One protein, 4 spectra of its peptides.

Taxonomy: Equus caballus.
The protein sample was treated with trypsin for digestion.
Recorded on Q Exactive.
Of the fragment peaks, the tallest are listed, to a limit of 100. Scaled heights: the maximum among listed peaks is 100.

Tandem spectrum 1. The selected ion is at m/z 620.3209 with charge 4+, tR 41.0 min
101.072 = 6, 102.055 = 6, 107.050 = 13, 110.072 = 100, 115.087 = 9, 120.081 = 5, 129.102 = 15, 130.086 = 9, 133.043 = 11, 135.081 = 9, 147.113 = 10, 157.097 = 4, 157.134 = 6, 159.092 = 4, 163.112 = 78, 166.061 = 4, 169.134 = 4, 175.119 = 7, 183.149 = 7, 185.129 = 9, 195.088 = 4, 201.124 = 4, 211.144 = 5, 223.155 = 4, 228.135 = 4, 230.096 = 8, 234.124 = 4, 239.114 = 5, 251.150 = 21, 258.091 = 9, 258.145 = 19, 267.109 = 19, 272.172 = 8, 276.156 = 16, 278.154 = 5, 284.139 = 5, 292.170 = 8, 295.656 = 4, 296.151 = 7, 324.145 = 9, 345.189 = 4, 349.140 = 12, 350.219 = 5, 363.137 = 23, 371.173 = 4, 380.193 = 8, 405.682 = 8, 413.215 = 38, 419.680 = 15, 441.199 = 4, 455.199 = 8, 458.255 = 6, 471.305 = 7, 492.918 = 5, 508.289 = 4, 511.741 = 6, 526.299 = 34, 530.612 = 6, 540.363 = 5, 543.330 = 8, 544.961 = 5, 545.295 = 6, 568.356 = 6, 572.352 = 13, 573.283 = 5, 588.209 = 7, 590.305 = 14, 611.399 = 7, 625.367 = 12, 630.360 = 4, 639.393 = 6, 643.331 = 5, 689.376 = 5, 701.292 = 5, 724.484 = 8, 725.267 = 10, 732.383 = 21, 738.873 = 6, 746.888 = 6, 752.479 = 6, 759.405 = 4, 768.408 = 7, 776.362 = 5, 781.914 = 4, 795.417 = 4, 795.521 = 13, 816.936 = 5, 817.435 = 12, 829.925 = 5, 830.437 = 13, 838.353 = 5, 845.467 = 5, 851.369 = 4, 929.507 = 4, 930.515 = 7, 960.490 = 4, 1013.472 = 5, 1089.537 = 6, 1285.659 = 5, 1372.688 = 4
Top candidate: LPC[+57.0215]SENHLALALNRLC[+47.9847]VLHEK [90%]
Assignments:
  102.06 immonium E
  110.07 immonium H
  129.10 y(1)-H2O
  130.09 y(1)-NH3
  133.04 immonium C(cam)
  147.11 y(1)
  183.15 a(2)
  211.14 b(2)
  258.15 y(2)-H2O
  276.16 y(2)
  350.22 internal-VLH
  371.17 b(3)
  380.19 internal-LHE
  413.22 y(3)
  419.68 b(7)^2
  508.29 y(4)-H2O
  511.74 b(9)^2
  526.30 y(4)
  530.61 b(14)^3
  588.21 internal-PC[+57.0215]SEN
  625.37 y(5)
  701.29 b(6)
  725.27 internal-PC[+57.0215]SENH
  776.36 y(6)
  795.42 b(14)^2
  838.35 b(7)

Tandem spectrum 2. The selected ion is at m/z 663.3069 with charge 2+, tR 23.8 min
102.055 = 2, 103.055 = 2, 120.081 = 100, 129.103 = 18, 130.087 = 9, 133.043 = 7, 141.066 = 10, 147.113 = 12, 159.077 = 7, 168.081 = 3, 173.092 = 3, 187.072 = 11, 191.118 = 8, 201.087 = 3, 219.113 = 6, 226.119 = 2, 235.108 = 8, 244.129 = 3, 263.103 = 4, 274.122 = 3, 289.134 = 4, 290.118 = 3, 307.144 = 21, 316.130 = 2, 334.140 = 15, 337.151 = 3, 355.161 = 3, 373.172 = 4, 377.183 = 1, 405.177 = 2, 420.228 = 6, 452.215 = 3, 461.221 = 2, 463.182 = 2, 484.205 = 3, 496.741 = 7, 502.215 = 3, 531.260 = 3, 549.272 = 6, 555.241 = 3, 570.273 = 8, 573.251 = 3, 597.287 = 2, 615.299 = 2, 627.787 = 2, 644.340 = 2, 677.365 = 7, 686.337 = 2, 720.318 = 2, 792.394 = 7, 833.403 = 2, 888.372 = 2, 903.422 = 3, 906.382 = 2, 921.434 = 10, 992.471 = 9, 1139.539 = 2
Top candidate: ADFAEDKEIC[+57.0215]K [99%]
Assignments:
  102.06 immonium E
  120.08 immonium F
  129.10 y(1)-H2O
  130.09 y(1)-NH3
  133.04 immonium C(cam)
  147.11 y(1)
  159.08 a(2)
  173.09 internal-AE-CO
  187.07 b(2)
  191.12 internal-FA-CO
  201.09 internal-AE
  219.11 internal-FA
  235.11 internal-DF-CO
  244.13 internal-DK
  263.10 internal-DF
  274.12 internal-IC[+57.0215]
  289.13 y(2)-H2O
  290.12 y(2)-NH3
  307.14 y(2)
  316.13 b(3)-H2O
  334.14 b(3)
  355.16 internal-EDK-H2O
  373.17 internal-EDK
  377.18 a(4)
  405.18 b(4)
  420.23 y(3)
  452.22 y(7)-H2O^2
  461.22 y(7)^2
  463.18 internal-DFAE
  496.74 y(8)^2
  502.22 internal-EDKE
  531.26 y(4)-H2O
  549.27 y(4)
  570.27 y(9)^2
  627.79 y(10)^2
  677.37 y(5)
  792.39 y(6)
  888.37 b(8)-H2O
  903.42 y(7)-H2O
  906.38 b(8)
  921.43 y(7)
  992.47 y(8)
  1139.54 y(9)

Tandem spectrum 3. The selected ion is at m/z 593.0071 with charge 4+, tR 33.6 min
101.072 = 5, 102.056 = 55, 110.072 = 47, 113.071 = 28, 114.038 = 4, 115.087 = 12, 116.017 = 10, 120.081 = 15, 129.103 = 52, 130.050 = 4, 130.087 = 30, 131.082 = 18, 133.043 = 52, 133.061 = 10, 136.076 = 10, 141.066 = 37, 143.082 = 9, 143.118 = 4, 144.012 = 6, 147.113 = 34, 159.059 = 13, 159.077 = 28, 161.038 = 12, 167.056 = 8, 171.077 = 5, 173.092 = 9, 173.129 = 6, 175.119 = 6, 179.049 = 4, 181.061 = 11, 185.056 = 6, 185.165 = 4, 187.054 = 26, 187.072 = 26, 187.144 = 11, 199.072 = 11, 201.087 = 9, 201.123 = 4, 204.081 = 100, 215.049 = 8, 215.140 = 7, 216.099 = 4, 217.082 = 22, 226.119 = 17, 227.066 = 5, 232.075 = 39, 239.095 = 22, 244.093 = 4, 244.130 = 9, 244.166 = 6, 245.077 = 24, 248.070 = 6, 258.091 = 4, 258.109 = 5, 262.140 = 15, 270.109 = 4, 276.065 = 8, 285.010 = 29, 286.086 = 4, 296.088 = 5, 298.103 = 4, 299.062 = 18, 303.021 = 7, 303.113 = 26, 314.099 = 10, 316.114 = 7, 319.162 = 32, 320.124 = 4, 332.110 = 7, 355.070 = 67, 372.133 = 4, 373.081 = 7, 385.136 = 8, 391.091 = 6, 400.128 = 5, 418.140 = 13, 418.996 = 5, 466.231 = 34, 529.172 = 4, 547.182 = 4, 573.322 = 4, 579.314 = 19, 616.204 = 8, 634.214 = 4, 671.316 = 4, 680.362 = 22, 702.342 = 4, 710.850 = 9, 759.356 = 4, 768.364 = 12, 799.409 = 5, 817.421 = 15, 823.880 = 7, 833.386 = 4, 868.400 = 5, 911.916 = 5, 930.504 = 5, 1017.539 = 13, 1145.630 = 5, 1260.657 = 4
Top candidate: C[+57.0215]AADESAEN[+0.9840]C[+57.0215]DKSLHTLFGDK [98%]
Assignments:
  102.06 immonium E
  110.07 immonium H
  115.09 internal-AA-CO
  120.08 immonium F
  129.10 y(1)-H2O
  130.09 y(1)-NH3
  131.08 internal-SA-CO
  133.04 a(1)
  141.07 internal-SA-H2O
  143.08 internal-AA
  147.11 y(1)
  159.08 internal-SA
  173.09 internal-AE-CO
  173.13 internal-SL-CO
  187.07 internal-AD
  187.14 internal-TL-CO
  199.07 internal-ES-H2O
  201.09 internal-AE
  201.12 internal-SL
  204.08 a(2)
  215.14 internal-TL
  217.08 internal-ES
  227.07 internal-DE-H2O
  232.08 b(2)
  244.13 y(2)-H2O
  245.08 internal-DE
  248.07 internal-N[+0.9840]C[+57.0215]-CO
  258.11 internal-AAD
  262.14 y(2)
  276.07 internal-N[+0.9840]C[+57.0215]
  298.10 internal-ADE-H2O
  303.11 b(3)
  314.10 internal-DES-H2O
  316.11 internal-ADE
  319.16 y(3)
  320.12 internal-FGD
  332.11 internal-DES
  391.09 internal-N[+0.9840]C[+57.0215]D
  400.13 b(4)-H2O
  418.14 b(4)
  466.23 y(4)
  529.17 b(5)-H2O
  547.18 b(5)
  573.32 y(10)^2
  579.31 y(5)
  616.20 b(6)-H2O
  634.21 b(6)
  680.36 y(6)
  702.34 y(12)-NH3^2
  710.85 y(12)^2
  759.36 y(13)-H2O^2
  768.36 y(13)^2
  799.41 y(7)-H2O
  817.42 y(7)
  823.88 y(14)-H2O^2
  868.40 y(15)^2
  911.92 y(16)^2
  930.50 y(8)
  1017.54 y(9)
  1145.63 y(10)
  1260.66 y(11)

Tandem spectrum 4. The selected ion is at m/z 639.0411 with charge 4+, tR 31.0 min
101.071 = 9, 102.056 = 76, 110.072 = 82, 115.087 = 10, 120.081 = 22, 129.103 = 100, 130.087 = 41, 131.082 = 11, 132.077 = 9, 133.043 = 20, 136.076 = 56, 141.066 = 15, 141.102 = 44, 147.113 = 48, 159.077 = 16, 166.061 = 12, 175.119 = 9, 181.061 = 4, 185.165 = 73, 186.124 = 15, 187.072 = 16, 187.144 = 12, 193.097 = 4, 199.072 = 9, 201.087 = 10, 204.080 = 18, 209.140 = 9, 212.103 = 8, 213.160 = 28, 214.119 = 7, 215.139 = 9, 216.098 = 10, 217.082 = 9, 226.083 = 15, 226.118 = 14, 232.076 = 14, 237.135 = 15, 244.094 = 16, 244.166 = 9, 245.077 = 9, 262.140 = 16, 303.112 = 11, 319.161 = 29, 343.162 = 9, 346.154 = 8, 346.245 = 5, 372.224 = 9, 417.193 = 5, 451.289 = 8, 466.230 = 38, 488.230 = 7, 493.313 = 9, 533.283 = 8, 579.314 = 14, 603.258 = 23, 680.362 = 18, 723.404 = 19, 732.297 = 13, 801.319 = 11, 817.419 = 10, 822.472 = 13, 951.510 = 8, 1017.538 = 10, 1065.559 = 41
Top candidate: [+57.0215]-KC[+57.0215]AADESAENC[+57.0215]DKSLHTLFGDK [85%]; else K[+57.0215]C[+57.0215]AADESAENC[+57.0215]DKSLHTLFGDK [5%]
Same sequence; the site is what is uncertain.
Assignments (first sequence):
  102.06 immonium E
  110.07 immonium H
  120.08 immonium F
  129.10 y(1)-H2O
  130.09 y(1)-NH3
  133.04 immonium C(cam)
  147.11 y(1)
  186.12 b(1)
  262.14 y(2)
  303.11 internal-C[+57.0215]AA
  319.16 y(3)
  346.15 b(2)
  417.19 b(3)
  466.23 y(4)
  488.23 b(4)
  579.31 y(5)
  603.26 b(5)
  680.36 y(6)
  732.30 b(6)
  801.32 b(7)-H2O
  817.42 y(7)
  1017.54 y(9)

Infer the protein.
Albumin (ALB, P35747).

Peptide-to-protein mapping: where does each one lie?
KCAADESAENCDKSLHTLFGDK (76-97), CAADESAENCDKSLHTLFGDK (77-97), ADFAEDKEICK (330-340), LPCSENHLALALNRLCVLHEK (469-489).

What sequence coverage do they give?
They cover 9% of the protein, 54 of its 607 residues.